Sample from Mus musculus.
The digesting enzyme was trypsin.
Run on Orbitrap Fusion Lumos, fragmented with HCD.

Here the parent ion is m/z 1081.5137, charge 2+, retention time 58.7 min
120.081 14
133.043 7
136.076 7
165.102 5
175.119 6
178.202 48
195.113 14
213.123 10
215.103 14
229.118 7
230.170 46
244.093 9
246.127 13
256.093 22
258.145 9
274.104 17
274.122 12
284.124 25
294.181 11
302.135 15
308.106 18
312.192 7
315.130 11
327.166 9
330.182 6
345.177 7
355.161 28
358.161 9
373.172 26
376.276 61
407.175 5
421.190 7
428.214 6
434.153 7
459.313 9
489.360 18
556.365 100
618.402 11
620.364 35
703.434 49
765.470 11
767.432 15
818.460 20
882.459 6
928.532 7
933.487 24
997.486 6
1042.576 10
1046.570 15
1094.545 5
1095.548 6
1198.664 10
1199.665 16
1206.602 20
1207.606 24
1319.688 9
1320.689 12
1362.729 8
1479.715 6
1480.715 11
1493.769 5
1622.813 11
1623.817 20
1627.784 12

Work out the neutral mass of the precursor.
2161.013 Da, found by subtracting 1.00728 from the m/z and multiplying the difference by 2.

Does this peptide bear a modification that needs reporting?
Yes, report carbamidomethylation on C7, carbamidomethylation on C9, oxidation on M15 and a TMT 6/10/11-plex tag on K16.

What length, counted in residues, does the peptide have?
It has 16 residues.

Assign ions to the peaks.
[(120.08, "imm. F"), (133.04, "imm. C(cam)"), (215.10, "b2+"), (230.17, "intact tag"), (256.09, "internal DSA-H2O"), (258.15, "internal SAV"), (274.10, "internal DSA"), (284.12, "b3-H2O+"), (302.14, "b3+"), (345.18, "a4+"), (355.16, "b4-H2O+"), (373.17, "b4+"), (376.28, "y1+"), (407.18, "internal VFC[Carbamidomethyl]"), (421.19, "internal FC[Carbamidomethyl]L"), (434.15, "internal C[Carbamidomethyl]LC[Carbamidomethyl]"), (459.31, "y2-CH4SO+"), (556.37, "y3-CH4SO+"), (620.36, "y3+"), (703.43, "y4-CH4SO+"), (767.43, "y4+"), (818.46, "y5-CH4SO+"), (882.46, "y5+"), (933.49, "y6-CH4SO+"), (997.49, "y6+"), (1046.57, "y7-CH4SO+"), (1206.60, "y8-CH4SO+"), (1207.61, "y8-CH4SO+ isotope"), (1319.69, "y9-CH4SO+"), (1320.69, "y9-CH4SO+ isotope"), (1479.72, "y10-CH4SO+")]

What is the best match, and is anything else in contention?
VDSAVFC[Carbamidomethyl]LC[Carbamidomethyl]LDDFPM[Oxidation]K[TMT6plex] (probable)

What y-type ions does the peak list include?
y1, y3, y4, y5 and y6.

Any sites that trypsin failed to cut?
No missed cleavages.